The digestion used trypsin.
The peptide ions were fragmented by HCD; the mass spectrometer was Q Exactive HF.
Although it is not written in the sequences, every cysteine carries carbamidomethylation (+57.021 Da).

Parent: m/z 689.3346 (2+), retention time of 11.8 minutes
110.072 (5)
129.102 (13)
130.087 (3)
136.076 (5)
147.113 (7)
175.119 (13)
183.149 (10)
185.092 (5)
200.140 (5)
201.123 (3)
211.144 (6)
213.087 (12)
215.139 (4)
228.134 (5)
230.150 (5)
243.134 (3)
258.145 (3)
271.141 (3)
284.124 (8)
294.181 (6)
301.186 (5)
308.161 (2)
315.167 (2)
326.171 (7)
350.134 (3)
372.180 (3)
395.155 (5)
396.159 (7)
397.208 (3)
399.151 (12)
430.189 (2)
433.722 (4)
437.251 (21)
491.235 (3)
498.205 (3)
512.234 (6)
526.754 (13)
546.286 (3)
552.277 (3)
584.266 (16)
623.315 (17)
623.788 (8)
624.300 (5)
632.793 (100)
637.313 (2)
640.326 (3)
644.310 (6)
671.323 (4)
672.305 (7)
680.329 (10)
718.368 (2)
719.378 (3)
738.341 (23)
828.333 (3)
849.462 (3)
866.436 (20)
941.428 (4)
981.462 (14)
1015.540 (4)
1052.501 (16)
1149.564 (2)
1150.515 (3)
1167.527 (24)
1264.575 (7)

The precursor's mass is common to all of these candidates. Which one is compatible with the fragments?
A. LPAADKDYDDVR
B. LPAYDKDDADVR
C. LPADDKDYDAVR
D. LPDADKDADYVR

Option D. Number of matched b and y ions: 6 for A, 6 for B, 15 for C and 21 for D.

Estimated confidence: 99%
Annotated peaks: 632.793 is y11++ | 1167.527 is y10 | 738.341 is y6 | 437.251 is y3 | 866.436 is y7 | 623.315 is y5 | 1052.501 is y9 | 584.266 is y10++ | 981.462 is y8 | 526.754 is y9++ | 175.119 is y1 | 399.151 is int PDAD | 213.087 is int PD | 183.149 is a2 | 680.329 is p-H2O++ | 284.124 is int PDA | 623.788 is y11-H2O++ | 326.171 is b3 | 1264.575 is y11 | 211.144 is b2 | 512.234 is b5 | 136.076 is immonium Y | 185.092 is int PD-CO | 941.428 is b9 | 433.722 is y7++ | 350.134 is int ADY | 552.277 is y4 | 397.208 is b4 | 640.326 is b6 | 491.235 is y8++ | 308.161 is b3-H2O | 315.167 is int ADK